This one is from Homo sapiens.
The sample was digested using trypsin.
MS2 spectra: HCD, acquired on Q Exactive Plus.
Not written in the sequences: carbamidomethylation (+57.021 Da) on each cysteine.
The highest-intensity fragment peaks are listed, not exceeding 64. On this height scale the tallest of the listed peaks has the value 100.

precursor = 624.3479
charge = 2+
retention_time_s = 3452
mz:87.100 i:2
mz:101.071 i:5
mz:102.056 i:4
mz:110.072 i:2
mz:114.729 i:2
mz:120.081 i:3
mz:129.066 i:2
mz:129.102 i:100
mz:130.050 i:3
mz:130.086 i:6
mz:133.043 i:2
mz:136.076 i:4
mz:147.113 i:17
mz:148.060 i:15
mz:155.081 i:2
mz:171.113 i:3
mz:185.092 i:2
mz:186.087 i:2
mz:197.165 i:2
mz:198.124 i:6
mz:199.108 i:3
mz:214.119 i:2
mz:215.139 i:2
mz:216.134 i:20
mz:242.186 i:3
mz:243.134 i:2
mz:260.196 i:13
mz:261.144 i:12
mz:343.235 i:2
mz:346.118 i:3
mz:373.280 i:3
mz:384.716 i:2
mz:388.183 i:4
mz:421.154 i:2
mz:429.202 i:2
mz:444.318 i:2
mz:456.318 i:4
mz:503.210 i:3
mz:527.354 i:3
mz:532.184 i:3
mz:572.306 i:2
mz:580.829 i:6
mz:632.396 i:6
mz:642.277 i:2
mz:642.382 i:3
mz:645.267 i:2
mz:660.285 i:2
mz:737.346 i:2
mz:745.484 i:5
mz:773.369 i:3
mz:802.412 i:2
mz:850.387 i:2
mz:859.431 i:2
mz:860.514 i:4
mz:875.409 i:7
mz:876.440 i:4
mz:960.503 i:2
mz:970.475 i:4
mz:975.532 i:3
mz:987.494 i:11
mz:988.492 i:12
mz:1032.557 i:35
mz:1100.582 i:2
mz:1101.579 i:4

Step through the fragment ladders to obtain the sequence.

The uncharged mass of the precursor at m/z 624.3479 (2+) is 1246.681 Da.

y ladder, starting at 19.018 for water plus a proton, read from the C-terminus:
y1 147.113: +128.095 = K
y2 260.196: +113.083 = L/I
y3 373.280: +113.084 = L/I
y4 444.318: +71.038 = A
y6 632.396: +188.078 = a gap that fits G + M, or S + T (order open)
y7 745.484: +113.088 = L/I
y8 860.514: +115.030 = D
y9 975.532: +115.018 = D
y10 1032.557: +57.025 = G
Remainder from the last y ion to MH+: 215.13 = a gap that fits K + S (order open)

Here is the b series, read from the N-terminus and starting from a proton (1.007):
b2 216.134: +215.127 = a gap that fits K + S (order open)
b4 388.183: +172.049 = a gap that fits D + G (order open)
b5 503.210: +115.027 = D
b(n) 875.409: +372.199 = a stretch of undetermined residues
b(n) 988.492: +113.083 = L/I
b(n) 1101.579: +113.087 = L/I
Last b ion to whole peptide (MH+, less water): 128.10 = K

Together the steps give [gap 215.127]GDDL[gap 188.078]ALLK, with each open stretch written as its mass. Each L may be isoleucine.

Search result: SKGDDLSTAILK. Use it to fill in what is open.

- SK: calculated 215.127, observed 215.127
- ST: calculated 188.080, observed 188.078
The peptide's calculated mass is 1246.677 Da.

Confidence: 99%
Ion assignments:
- 147.113: y1
- 260.196: y2
- 373.280: y3
- 444.318: y4
- 632.396: y6
- 745.484: y7
- 860.514: y8
- 975.532: y9
- 1032.557: y10
- 580.829: y11^2
- 216.134: b2
- 388.183: b4
- 503.210: b5
- 875.409: b9
- 988.492: b10
- 1101.579: b11
- 129.102: y1-H2O
- 130.086: y1-NH3
- 242.186: y2-H2O
- 527.354: y5-H2O
- 198.124: b2-H2O
- 199.108: b2-NH3
- 429.202: b9-H2O^2
- 970.475: b10-H2O
- 960.503: a10